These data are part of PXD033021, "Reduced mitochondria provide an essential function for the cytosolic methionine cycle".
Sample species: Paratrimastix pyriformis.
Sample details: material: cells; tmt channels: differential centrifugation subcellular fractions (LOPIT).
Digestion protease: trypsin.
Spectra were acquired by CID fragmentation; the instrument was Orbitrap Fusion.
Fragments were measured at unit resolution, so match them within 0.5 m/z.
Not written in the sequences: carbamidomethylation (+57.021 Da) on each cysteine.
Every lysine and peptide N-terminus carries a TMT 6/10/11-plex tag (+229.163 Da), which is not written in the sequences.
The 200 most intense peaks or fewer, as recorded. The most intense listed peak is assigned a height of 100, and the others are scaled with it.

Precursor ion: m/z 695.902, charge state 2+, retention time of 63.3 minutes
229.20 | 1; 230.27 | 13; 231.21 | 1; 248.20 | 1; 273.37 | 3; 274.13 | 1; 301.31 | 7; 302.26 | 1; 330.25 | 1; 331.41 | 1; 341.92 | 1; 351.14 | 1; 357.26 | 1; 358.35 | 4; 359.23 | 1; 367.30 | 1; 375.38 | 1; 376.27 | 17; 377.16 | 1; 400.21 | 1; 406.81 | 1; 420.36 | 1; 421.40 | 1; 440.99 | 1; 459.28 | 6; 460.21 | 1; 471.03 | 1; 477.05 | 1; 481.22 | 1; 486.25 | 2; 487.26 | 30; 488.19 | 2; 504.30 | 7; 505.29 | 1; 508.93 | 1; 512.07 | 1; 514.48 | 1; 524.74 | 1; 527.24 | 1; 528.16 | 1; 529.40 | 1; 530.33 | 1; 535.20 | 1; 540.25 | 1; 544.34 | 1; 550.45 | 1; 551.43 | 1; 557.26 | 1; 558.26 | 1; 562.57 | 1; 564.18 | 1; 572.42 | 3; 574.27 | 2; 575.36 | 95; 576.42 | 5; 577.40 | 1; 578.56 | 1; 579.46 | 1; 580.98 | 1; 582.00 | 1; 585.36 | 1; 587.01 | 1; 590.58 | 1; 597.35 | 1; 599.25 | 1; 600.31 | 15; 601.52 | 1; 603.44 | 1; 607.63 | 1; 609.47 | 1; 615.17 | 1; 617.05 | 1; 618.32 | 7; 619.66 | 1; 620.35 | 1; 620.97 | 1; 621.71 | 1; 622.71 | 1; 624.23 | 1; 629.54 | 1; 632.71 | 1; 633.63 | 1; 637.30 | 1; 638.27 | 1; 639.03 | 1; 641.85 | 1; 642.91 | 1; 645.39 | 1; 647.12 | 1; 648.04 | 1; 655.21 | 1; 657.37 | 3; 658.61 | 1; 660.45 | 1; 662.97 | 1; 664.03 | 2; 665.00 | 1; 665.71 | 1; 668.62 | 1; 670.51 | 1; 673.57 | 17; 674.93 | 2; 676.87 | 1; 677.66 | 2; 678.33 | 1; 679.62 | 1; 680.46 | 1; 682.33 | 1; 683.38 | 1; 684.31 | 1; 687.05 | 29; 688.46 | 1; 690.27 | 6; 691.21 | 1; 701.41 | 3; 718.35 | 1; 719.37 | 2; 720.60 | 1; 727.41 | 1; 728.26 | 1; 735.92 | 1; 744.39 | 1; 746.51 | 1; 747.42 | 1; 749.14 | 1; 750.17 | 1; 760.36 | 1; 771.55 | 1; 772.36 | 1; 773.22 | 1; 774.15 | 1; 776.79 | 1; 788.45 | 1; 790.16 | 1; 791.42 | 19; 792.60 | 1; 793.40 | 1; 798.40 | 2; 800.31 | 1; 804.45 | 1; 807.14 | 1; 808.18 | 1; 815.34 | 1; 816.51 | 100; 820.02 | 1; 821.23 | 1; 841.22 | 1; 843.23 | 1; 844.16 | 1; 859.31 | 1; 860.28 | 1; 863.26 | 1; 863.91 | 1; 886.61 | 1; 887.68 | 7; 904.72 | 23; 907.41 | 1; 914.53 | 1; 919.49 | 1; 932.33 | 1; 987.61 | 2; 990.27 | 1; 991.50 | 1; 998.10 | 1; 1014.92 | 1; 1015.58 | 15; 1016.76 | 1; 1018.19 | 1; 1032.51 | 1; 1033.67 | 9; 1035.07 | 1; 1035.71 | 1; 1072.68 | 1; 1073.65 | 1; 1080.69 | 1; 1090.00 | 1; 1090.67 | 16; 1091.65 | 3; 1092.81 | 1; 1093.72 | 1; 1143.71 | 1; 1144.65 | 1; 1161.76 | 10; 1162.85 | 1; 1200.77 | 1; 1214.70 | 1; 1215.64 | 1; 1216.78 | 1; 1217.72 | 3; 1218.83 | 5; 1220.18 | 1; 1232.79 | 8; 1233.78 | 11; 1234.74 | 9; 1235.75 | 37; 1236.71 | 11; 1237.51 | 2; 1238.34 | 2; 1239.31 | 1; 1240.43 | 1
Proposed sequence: AGELTDAQK
Posterior probability: 0.99
Mods: only the fixed ones | Elemental formula: C54[13C]8H105N13[15N]2O20 | Backbone bonds with an ion: 8 of 8
Ion assignments:
376.27,y1
504.30,y2
575.36,y3
690.27,y4
791.42,y5
904.72,y6
1033.67,y7
1090.67,y8
301.31,b1
487.26,b3
600.31,b4
701.41,b5
816.51,b6
1015.58,b8
798.40,b6-H2O
273.37,a1
459.28,a3
572.42,a4
987.61,a8
673.57,a5 or y4-NH3
687.05,precursor-H2O++
377.16,y1 isotope
488.19,b3 isotope
505.29,y2 isotope
576.42,y3 isotope
691.21,y4 isotope
792.60,y5 isotope
1016.76,b8 isotope
1091.65,y8 isotope